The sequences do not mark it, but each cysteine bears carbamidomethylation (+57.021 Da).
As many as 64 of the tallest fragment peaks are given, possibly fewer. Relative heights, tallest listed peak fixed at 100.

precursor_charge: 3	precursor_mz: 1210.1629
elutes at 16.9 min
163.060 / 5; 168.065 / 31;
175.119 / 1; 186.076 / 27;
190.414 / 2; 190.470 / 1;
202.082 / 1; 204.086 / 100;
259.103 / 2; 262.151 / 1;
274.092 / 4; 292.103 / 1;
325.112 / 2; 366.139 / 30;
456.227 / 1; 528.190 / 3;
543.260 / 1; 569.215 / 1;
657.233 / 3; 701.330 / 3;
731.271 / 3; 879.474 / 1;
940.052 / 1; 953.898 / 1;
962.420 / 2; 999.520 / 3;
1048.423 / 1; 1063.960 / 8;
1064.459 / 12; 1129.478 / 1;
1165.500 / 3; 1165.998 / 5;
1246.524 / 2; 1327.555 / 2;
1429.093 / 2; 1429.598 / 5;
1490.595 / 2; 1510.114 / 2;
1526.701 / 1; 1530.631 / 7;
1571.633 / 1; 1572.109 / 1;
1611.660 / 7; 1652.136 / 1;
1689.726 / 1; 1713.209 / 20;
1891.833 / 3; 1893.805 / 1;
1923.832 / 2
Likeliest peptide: NSGLYTCQANNSASGHSR carrying about 1705 Da of N-glycan of unsettled composition
How sure: probable, 90%
Other candidates: none found
Precursor neutral mass: 3627.467 Da
Fragment matches: oxonium HexNAc-2H2O 168.065; y1+ 175.119; oxonium HexNAc-H2O 186.076; b2+ 202.082; oxonium HexNAc 204.086; b3+ 259.103; y2+ 262.151; oxonium HexHexNAc 366.139; y4+ 456.227; oxonium Hex2HexNAc 528.190; y5+ 543.260; y7+ 701.330; Y0++ 962.420; Y1++ 1063.960; Y1++ iso1 1064.459; Y2++ 1165.500; Y2++ iso1 1165.998; Y3++ 1246.524; Y4++ 1327.555; Y0+ 1923.832

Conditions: Protease for the digest: trypsin. For these spectra the fragmentation method was HCD.